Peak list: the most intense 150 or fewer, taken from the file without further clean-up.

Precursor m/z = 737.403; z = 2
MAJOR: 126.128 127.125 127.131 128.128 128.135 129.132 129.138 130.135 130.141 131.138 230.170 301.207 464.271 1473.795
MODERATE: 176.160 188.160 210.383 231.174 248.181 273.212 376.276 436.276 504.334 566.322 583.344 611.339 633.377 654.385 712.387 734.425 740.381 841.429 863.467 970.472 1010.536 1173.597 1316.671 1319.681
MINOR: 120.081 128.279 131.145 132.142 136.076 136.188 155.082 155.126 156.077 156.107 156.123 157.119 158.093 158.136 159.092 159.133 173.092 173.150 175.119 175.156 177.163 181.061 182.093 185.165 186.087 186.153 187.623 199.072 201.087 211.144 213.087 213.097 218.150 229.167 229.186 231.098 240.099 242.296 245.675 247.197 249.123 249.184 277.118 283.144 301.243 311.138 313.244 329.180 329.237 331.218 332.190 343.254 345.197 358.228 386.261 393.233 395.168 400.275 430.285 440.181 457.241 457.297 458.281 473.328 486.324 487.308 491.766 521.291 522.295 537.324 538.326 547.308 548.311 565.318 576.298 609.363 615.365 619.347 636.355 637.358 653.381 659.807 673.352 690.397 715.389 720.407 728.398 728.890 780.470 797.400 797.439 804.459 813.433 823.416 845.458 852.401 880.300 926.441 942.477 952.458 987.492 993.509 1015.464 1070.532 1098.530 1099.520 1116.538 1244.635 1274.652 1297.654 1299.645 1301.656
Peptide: (tmt)-AYFETEQK(tmt) (prob. 99%)
Mods: a TMT 6/10/11-plex tag on the N-terminus and a TMT 6/10/11-plex tag on K8 | Formula: C62[13C]8H106N12[15N]2O20 | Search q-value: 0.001 | Precursor neutral mass: 1472.791 Da | Order not fixed by the main ion series: none
Matched peaks:
m/z 120.081: immonium F
m/z 126.128: reporter ion
m/z 127.125: reporter ion
m/z 127.131: reporter ion
m/z 128.128: reporter ion
m/z 128.135: reporter ion
m/z 129.132: reporter ion
m/z 129.138: reporter ion
m/z 130.135: reporter ion
m/z 130.141: reporter ion
m/z 131.138: reporter ion
m/z 131.145: reporter ion
m/z 132.142: reporter ion iso1
m/z 136.076: immonium Y
m/z 213.087: int ET-H2O
m/z 230.170: cleaved tag
m/z 231.098: int ET
m/z 231.174: cleaved tag iso1
m/z 249.123: int FE-CO
m/z 273.212: a1
m/z 277.118: int FE
m/z 283.144: int YF-CO
m/z 301.207: b1
m/z 311.138: int YF
m/z 376.276: y1
m/z 436.276: a2
m/z 440.181: int YFE
m/z 464.271: b2
m/z 486.324: y2-H2O
m/z 487.308: y2-NH3
m/z 504.334: y2
m/z 583.344: a3
m/z 611.339: b3
m/z 615.365: y3-H2O
m/z 633.377: y3
m/z 712.387: a4
m/z 728.398: prec-H2O++
m/z 728.890: prec-NH3++
m/z 734.425: y4
m/z 740.381: b4
m/z 813.433: a5
m/z 823.416: b5-H2O
m/z 841.429: b5
m/z 845.458: y5-H2O
m/z 863.467: y5
m/z 942.477: a6
m/z 952.458: b6-H2O
m/z 970.472: b6
m/z 993.509: y6-NH3
m/z 1010.536: y6
m/z 1070.532: a7
m/z 1098.530: b7
m/z 1173.597: y7
m/z 1473.795: prec

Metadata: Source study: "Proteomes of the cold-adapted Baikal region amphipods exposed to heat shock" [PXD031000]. Sample details: organism: Eulimnogammarus verrucosus; material: whole body; mixed conditions: heat shock (24.6 °C, 24 h), control 6 °C before and after exposition, pooled reference. The protein sample was treated with trypsin for digestion. The peptides were measured on Q Exactive. Fragment m/z values are singly charged equivalents where a charge could be assigned, and as recorded otherwise.